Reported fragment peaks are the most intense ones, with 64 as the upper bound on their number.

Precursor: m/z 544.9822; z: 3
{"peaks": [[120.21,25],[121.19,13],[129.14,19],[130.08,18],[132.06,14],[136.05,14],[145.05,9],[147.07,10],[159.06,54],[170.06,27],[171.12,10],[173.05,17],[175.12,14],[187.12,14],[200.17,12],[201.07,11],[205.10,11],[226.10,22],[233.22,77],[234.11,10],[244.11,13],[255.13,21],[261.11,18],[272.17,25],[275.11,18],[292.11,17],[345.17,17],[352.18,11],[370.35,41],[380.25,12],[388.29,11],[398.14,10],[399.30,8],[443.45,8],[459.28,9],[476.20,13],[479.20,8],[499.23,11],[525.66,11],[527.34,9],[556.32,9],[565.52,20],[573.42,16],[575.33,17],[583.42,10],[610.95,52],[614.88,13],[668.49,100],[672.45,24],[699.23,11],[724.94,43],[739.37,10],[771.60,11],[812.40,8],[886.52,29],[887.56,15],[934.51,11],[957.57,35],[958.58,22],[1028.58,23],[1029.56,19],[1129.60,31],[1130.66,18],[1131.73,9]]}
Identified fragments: 147.07 [y1 +K], 275.11 [y2 +K], 388.29 [y3 +I], 459.28 [y4 +A], 573.42 [y5 +N], 672.45 [y6 +V], 771.60 [y7 +V], 886.52 [y8 +D], 957.57 [y9 +A], 479.20 [y9(2+)], 1028.58 [y10 +A], 1129.60 [y11 +T], 565.52 [y11(2+)], 614.88 [y12(2+) +V], 261.11 [b2 +LF], 370.35 [y3-H2O], 233.22 [a2], 556.32 [y5-NH3 or y11-H2O(2+)], 887.56 [y8 iso1], 958.58 [y9 iso1], 1029.56 [y10 iso1], 1130.66 [y11 iso1]
Likeliest peptide: LFGSVTAADVVNAIKK (very high)
Modifications: none
Formula: C74H125N19O22
Calculated mass: 1631.9247 Da
Matched intensity: 38%
Backbone bonds with an ion: 13 of 15
Precursor neutral mass: 1631.925 Da

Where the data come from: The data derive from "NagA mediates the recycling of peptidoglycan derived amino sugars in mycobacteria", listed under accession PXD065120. The sample is from Mycolicibacterium smegmatis. For digestion, trypsin was used. Note that the instrument was Orbitrap Fusion. The fragment scans are low resolution (about ±0.5 m/z).